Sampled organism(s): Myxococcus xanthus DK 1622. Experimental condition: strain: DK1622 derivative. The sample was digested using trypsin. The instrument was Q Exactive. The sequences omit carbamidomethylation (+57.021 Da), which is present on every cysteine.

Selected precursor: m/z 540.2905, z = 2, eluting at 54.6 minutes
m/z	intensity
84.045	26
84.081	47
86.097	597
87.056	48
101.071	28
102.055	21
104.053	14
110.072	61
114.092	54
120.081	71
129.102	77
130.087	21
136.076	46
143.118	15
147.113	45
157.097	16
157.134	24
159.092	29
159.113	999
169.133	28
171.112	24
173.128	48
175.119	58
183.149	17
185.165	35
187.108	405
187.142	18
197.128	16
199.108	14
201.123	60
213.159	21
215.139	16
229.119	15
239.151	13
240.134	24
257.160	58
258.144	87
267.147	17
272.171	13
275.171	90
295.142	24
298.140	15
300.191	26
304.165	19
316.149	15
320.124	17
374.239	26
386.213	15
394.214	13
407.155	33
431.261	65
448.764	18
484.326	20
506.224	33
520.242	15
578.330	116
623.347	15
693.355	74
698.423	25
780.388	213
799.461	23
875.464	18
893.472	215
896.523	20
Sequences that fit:
1. SVLSDFGVQK [99%]
Modifications: none
Mass error: +0.5 ppm
Cleavages seen: 8 of 9
Annotation: {"y(1)": 147.113, "y(2)": 275.171, "y(3)": 374.239, "y(4)": 431.261, "y(5)": 578.330, "y(6)": 693.355, "y(7)": 780.388, "y(8)": 893.472, "b(2)": 187.108, "b(3)": 300.191, "y(1)-H2O": 129.102, "y(1)-NH3": 130.087, "y(2)-H2O": 257.160, "y(2)-NH3": 258.144, "y(8)-H2O": 875.464, "a(2)": 159.113, "int(GV)": 157.097, "int(LS-CO)": 173.128, "int(VL-CO)": 185.165, "int(LS)": 201.123, "int(VL)": 213.159, "int(LSD-H2O)": 298.140, "int(FGV)": 304.165, "int(LSD)": 316.149, "int(DFG)": 320.124, "int(SDFG)": 407.155, "imm Q-NH3": 84.045, "imm K-NH3": 84.081, "imm L/I": 86.097, "imm Q": 101.071, "imm F": 120.081}